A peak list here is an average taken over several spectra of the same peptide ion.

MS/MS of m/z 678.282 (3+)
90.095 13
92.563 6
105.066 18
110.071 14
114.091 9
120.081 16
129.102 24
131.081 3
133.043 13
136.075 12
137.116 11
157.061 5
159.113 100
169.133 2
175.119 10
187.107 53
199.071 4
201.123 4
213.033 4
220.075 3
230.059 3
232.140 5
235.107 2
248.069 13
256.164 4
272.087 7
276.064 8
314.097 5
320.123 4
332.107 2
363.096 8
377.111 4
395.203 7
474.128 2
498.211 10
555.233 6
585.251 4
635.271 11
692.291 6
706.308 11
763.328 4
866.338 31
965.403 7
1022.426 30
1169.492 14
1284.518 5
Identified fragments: {"175.119": "y1 +R", "232.140": "y2 +G", "395.203": "y3 +Y", "498.211": "y4 +C", "635.271": "y5 +H", "706.308": "y6 +A", "866.338": "y7 +C(cam)", "965.403": "y8 +V", "1022.426": "y9 +G", "1169.492": "y10 +F", "585.251": "y10^2+", "1284.518": "y11 +D", "187.107": "b2 +SV", "159.113": "a2", "220.075": "int. SC(cam)-CO", "230.059": "int. SC(cam)-H2O", "248.069": "int. SC(cam)", "276.064": "int. C(cam)D", "314.097": "int. DTD-H2O", "320.123": "int. DFG", "332.107": "int. DTD", "363.096": "int. SC(cam)D", "377.111": "int. C(cam)DT", "110.071": "H immonium", "120.081": "F immonium", "133.043": "C(cam) immonium", "136.075": "Y immonium"}
Top candidate: SVVSC(cam)DTDFGVC(cam)AHCYGR [0.99]
Modified residues: carbamidomethylation on C5 and carbamidomethylation on C12
Formula: C83H125N25O29S3
Theoretical neutral mass: 2031.8237 Da
Share of listed intensity explained: 75%
Protein match: DNA-directed RNA polymerase subunit beta' (rpoC, P0A8T7)
Residues whose order the peaks leave open: S1-V2, V3-T7

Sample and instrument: Derived from Escherichia coli. Tandem mass spectra were obtained by HCD.